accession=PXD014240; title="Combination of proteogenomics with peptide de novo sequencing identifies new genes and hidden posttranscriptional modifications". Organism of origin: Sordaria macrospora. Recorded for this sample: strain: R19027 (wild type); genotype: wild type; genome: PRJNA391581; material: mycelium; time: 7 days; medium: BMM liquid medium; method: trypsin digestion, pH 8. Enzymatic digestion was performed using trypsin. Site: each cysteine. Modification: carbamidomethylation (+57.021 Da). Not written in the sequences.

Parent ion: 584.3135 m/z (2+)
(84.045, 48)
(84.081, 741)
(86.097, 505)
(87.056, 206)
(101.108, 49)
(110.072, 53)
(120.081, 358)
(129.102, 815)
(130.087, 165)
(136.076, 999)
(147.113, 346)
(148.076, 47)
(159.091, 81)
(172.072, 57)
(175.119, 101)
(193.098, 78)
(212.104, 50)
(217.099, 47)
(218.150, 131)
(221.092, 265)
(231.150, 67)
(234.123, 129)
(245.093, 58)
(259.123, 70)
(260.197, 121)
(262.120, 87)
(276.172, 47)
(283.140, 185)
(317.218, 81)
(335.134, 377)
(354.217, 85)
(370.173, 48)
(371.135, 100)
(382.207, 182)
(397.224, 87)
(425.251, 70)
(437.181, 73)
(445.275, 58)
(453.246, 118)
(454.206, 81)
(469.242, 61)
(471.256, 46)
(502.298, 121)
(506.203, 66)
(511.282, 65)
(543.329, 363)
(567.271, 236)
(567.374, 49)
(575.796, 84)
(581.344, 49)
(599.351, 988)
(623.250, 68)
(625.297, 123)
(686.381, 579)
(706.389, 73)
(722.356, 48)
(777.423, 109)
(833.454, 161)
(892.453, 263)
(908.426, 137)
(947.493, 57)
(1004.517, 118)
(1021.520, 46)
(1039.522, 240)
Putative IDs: {"KFDAYPWIK": "99%"}
Elemental formula: C59H82N12O13; Calculated monoisotopic mass: 1166.6124 Da; Matched intensity: 51%; Bond coverage: 8 of 8; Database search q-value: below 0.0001; From protein: Uncharacterized protein (SMACR_02451, A0A8S8ZND1); Position in protein: 20-28; Organism: Sordaria macrospora; Neutral mass: 1166.612 Da; Stretches of unproven order: none
Assigned peaks:
| m/z | ion |
|---|---|
| 84.081 | Imm-K-NH3 |
| 86.097 | Imm-L/I |
| 101.108 | a1 |
| 120.081 | Imm-F |
| 129.102 | y1-H2O |
| 130.087 | y1-NH3 |
| 136.076 | Imm-Y |
| 147.113 | y1 |
| 159.091 | Imm-W |
| 260.197 | y2 |
| 276.172 | b2 |
| 397.224 | int. PWI |
| 543.329 | y4 |
| 575.796 | p-NH3++ |
| 625.297 | b5 |
| 706.389 | y5 |
| 722.356 | b6 |
| 777.423 | y6 |
| 892.453 | y7 |
| 908.426 | b7 |
| 1021.520 | b8 |
| 1039.522 | y8 |